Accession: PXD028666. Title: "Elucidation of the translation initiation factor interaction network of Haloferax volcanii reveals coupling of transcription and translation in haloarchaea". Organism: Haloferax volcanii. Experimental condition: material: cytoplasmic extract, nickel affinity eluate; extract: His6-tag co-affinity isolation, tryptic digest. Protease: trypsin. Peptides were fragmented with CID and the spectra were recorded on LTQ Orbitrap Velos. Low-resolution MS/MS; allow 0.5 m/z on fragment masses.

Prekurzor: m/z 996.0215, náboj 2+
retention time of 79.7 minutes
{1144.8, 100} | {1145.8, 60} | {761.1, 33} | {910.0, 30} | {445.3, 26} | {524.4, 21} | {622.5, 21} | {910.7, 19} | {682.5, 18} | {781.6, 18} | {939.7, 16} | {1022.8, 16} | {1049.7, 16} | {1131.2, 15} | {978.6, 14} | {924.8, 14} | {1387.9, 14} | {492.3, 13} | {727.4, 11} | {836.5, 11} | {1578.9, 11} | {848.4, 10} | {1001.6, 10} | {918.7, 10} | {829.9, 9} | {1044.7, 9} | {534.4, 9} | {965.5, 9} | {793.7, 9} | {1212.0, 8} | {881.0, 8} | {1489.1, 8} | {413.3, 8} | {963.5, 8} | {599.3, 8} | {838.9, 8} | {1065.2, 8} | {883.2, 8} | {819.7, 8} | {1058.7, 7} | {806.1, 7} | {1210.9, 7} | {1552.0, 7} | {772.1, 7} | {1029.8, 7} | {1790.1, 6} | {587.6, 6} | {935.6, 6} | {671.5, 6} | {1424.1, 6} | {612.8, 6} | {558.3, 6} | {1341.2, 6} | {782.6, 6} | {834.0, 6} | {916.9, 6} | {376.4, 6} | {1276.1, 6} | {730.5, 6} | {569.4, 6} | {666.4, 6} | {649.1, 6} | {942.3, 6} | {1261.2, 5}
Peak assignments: 524.4 -> y8(2+) | 569.4 -> y4 | 587.6 -> b5-NH3 | 622.5 -> y10(2+) | 682.5 -> y5 | 730.5 -> b7-H2O | 781.6 -> y6 | 782.6 -> y6 isotope | 819.7 -> a8 | 883.2 -> y15(2+) | 918.7 -> y7 | 939.7 -> y16(2+) | 1029.8 -> y8-H2O | 1144.8 -> y9 | 1145.8 -> y9 isotope | 1210.9 -> b11 | 1387.9 -> y12 | 1489.1 -> y13 | 1552.0 -> b14
Possible sequences:
* LLFETGSVPEHVIEQHR, 0.99
Modifications: none
Theoretical neutral mass: 1990.0272 Da
Precursor mass error: +0.6 ppm
Share of listed intensity explained: 43%
Measured neutral mass: 1990.028 Da
Order taken from the database: F3-E4, G6-S7, Q15-R17